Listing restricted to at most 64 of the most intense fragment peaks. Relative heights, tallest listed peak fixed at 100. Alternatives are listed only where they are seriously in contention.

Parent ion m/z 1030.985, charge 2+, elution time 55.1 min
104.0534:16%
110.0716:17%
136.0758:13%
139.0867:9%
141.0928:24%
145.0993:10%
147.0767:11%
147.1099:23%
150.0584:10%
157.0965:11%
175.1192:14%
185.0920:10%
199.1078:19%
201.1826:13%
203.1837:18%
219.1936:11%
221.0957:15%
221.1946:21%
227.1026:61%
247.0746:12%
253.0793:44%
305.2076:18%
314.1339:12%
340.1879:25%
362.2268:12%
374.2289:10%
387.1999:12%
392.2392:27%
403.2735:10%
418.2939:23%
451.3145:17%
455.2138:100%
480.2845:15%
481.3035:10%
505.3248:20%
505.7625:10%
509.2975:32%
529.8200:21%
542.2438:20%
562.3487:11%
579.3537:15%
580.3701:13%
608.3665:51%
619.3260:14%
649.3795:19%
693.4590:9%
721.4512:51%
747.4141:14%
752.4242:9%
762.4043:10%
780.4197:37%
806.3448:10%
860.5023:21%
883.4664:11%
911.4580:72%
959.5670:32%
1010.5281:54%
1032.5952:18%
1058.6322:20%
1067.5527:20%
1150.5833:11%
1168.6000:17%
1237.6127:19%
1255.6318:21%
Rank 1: [iTRAQ8plex]-SIGSMMVGTSPELDMAM, almost certain, 99%
Share of listed intensity explained: 40%
Bond coverage: 12 of 16
Source protein: Endoribonuclease-like protein (C7M84_000958, A0A423TV46)
Protein's organism: Penaeus vannamei
Precursor neutral mass: 2059.955 Da
Stretches of unproven order: P11-M15
Peak annotations: 150.0584 = y1 | 221.0957 = y2 | 806.3448 = y7 | 392.2392 = b1 | 505.3248 = b2 | 562.3487 = b3 | 649.3795 = b4 | 780.4197 = b5 | 911.4580 = b6 | 1010.5281 = b7 | 1067.5527 = b8 | 1168.6000 = b9 | 1255.6318 = b10 | 762.4043 = b5-H2O | 1150.5833 = b9-H2O | 1237.6127 = b10-H2O | 752.4242 = a5 | 883.4664 = a6 | 314.1339 = int. SPE | 340.1879 = int. PEL | 455.2138 = int. PELD | 104.0534 = imm M

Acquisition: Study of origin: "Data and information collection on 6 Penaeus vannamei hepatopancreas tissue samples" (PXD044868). The sample was taken from Penaeus vannamei. Recorded for this sample: material: hepatopancreas; treatment: white spot syndrome virus infection; time: 12 h post infection. Protease used: trypsin. Analysis was carried out on Q Exactive HF.